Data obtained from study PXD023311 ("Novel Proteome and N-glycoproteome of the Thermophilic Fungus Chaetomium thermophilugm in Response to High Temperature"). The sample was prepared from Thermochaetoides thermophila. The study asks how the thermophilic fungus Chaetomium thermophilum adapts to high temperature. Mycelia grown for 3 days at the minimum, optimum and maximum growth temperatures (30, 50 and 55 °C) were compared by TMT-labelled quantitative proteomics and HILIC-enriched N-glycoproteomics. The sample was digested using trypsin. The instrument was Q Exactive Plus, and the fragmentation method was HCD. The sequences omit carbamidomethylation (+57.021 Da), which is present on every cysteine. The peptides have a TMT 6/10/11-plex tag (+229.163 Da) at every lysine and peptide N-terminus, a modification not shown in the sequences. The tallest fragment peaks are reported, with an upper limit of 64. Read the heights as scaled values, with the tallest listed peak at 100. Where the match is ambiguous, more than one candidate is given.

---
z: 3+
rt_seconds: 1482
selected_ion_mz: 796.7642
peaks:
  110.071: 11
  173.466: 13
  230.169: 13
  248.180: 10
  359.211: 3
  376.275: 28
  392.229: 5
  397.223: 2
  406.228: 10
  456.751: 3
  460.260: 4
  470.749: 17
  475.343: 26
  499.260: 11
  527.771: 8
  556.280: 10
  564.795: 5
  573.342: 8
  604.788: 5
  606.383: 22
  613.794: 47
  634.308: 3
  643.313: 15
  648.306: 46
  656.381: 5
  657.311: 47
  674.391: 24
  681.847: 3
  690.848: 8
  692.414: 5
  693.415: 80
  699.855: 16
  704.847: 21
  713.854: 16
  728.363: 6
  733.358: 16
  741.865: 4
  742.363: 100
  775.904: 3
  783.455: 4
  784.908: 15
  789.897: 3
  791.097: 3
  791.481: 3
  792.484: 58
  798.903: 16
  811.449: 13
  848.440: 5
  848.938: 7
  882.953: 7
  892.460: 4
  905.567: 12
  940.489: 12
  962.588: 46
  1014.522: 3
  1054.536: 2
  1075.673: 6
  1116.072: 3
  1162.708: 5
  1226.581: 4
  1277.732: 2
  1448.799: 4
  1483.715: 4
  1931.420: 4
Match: ETLTHEGGGDSLGIVSMVK
Confidence in the match: 99%
Monoisotopic mass: 2387.2772 Da; Error: -2.7 ppm; Protein match: Carboxylic ester hydrolase (CTHT_0019650, G0S349); Location: 101-119; Organism: Chaetomium thermophilum; Precursor neutral mass: 2387.271 Da; Residues the ladder does not order: none
Explained peaks: imm. H = 110.071, whole tag = 230.169, b1 = 359.211, y1 = 376.275, b5-H2O^2 = 397.223, b5^2 = 406.228, b2 = 460.260, b6^2 = 470.749, y2 = 475.343, b7^2 = 499.260, b8^2 = 527.771, b9^2 = 556.280, b3 = 573.342, b10-H2O^2 = 604.788, y3 = 606.383, b10^2 = 613.794, b11-H2O^2 = 648.306, b4-H2O = 656.381, b11^2 = 657.311, b4 = 674.391, y4 = 693.415, b12-H2O^2 = 704.847, b12^2 = 713.854, b13-H2O^2 = 733.358, b13^2 = 742.363, a5 = 783.455, b14-H2O^2 = 789.897, y5 = 792.484, b14^2 = 798.903, b5 = 811.449, b15^2 = 848.440, y15-H2O^2 = 848.938, b16-H2O^2 = 882.953, y6 = 905.567, b6 = 940.489, y7 = 962.588, b8 = 1054.536, y8 = 1075.673, y9 = 1162.708, b10 = 1226.581, y10 = 1277.732, y13 = 1448.799, b13 = 1483.715